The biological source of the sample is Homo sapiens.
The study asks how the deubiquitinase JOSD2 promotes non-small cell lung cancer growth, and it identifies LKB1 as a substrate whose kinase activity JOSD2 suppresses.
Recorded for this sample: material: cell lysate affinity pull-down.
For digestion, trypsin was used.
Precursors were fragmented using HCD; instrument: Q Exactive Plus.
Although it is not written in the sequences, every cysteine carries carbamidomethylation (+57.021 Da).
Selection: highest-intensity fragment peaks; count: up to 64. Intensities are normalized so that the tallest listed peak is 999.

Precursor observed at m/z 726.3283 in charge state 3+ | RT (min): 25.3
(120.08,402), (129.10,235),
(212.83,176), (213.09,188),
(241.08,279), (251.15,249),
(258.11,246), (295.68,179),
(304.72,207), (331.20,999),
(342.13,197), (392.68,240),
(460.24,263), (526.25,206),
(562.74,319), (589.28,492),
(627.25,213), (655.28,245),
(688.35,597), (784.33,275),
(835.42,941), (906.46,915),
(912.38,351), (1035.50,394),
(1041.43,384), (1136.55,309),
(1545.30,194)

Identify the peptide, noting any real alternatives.
1. LHGMSEEQETEAFVEEPSK (confident)

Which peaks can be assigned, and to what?
331.20 [y3], 460.24 [y4], 589.28 [y5], 688.35 [y6], 835.42 [y7], 906.46 [y8], 1035.50 [y9], 1136.55 [y10], 251.15 [b2], 526.25 [b5], 655.28 [b6], 784.33 [b7], 392.68 [b7^2+], 912.38 [b8], 1041.43 [b9], 129.10 [y1-H2O], 562.74 [b10-H2O^2+], 627.25 [b11-H2O^2+], 258.11 [EQ internal], 120.08 [F immonium]

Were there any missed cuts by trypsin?
No site was missed.

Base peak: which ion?
Identity of m/z 331.20: y3 - the last 3 residues (PSK), charge 1+.

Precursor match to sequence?
theoretical_mz=726.3283; error=0.0 ppm.

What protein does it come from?
U2 snRNP-associated SURP motif-containing protein (U2SURP, O15042), residues 512 to 530.